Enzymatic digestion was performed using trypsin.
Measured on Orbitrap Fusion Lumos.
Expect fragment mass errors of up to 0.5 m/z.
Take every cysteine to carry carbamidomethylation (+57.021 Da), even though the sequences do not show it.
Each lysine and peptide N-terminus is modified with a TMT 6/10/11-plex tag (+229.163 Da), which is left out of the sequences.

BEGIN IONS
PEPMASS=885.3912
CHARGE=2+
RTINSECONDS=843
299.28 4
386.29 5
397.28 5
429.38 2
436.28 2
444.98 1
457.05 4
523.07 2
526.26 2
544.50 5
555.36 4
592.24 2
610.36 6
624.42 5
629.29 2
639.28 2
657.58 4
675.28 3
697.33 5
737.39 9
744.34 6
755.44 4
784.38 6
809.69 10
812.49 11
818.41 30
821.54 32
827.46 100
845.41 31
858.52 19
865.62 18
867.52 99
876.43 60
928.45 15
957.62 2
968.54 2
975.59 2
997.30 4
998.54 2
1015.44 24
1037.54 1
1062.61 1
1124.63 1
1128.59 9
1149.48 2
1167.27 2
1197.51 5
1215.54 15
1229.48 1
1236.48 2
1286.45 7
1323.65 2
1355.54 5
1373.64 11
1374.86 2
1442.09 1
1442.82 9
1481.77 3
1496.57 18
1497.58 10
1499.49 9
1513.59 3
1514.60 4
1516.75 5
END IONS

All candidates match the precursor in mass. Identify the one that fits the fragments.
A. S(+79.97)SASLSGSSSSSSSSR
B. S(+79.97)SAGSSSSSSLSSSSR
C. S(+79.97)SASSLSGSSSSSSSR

Best fit: A

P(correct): 0.95
Matched peaks: b2-H3PO4+ = 386.29, b1+ = 397.28, y4+ = 436.28, b4-H3PO4+ = 544.50, b3+ = 555.36, y6-H2O+ = 592.24, y6+ = 610.36, b4-H2O+ = 624.42, b5-H3PO4+ = 657.58, y7+ = 697.33, b5-H2O+ = 737.39, b6-H3PO4+ = 744.34, b5+ = 755.44, y8+ = 784.38, prec-H2O++ = 876.43, y10+ = 928.45, b9-H3PO4+ = 975.59, y11+ = 1015.44, b10-H3PO4+ = 1062.61, y12+ = 1128.59, y13-H2O+ = 1197.51, y13+ = 1215.54, b12-H3PO4+ = 1236.48, b13-H3PO4+ = 1323.65, y15-H2O+ = 1355.54, y15+ = 1373.64